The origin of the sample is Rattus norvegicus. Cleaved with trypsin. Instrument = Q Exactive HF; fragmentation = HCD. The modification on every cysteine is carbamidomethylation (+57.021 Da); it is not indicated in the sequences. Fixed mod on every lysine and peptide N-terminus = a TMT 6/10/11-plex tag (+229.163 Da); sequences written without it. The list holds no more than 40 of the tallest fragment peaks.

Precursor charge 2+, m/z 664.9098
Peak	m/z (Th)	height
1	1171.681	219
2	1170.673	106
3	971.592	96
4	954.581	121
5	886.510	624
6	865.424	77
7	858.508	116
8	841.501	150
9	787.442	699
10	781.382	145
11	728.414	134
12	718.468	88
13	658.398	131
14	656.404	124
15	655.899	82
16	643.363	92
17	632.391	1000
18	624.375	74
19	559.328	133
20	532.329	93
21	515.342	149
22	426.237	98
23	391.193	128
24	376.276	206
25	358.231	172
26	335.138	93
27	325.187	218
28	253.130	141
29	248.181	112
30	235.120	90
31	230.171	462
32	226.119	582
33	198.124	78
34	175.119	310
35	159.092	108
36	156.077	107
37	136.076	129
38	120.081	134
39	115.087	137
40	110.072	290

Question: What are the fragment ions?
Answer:
175.119  y1 +R
858.508  y7
971.592  y8 +I
358.231  b1 +Q
728.414  b4 +IQE
841.501  b5 +L
954.581  b6 +I
655.899  precursor-18^2
656.404  precursor-17^2
230.171  whole tag

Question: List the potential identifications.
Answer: QIQELIISR, probability 99%

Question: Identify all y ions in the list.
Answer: y1, y7 and y8.